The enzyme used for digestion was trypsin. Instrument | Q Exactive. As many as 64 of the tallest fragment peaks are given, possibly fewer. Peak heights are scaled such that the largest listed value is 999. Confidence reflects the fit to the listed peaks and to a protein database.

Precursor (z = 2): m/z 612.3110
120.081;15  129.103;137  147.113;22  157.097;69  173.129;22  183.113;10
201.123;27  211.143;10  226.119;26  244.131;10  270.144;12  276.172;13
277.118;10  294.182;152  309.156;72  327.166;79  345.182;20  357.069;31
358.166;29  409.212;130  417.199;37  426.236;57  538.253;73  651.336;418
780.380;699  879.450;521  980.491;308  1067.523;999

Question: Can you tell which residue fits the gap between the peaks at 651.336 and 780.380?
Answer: Observed difference: 129.044. Matching residue: glutamate (E). Residue mass: 129.043.

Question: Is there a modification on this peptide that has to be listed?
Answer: Yes, it bears carbamylation on the N-terminus.

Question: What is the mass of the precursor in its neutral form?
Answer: 1222.607 Da, calculated as (m/z − 1.00728) × 2.

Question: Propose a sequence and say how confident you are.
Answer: [Carbamyl]-ISTVELEDFK (highly likely, 85%)

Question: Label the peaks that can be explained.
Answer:
- 120.081: imm. F
- 129.103: a1
- 147.113: y1
- 157.097: b1
- 173.129: internal-TV-CO
- 183.113: internal-TV-H2O
- 201.123: internal-TV
- 226.119: b2-H2O
- 244.131: b2
- 276.172: y2-H2O
- 294.182: y2
- 327.166: b3-H2O
- 345.182: b3
- 409.212: y3
- 417.199: internal-STVE
- 426.236: b4-H2O
- 538.253: y4
- 651.336: y5
- 780.380: y6
- 879.450: y7
- 980.491: y8
- 1067.523: y9

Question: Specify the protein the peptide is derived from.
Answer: Asporin (ASPN, Q9BXN1), residues 253 to 262.

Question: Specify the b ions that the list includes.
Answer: b1, b2 and b3.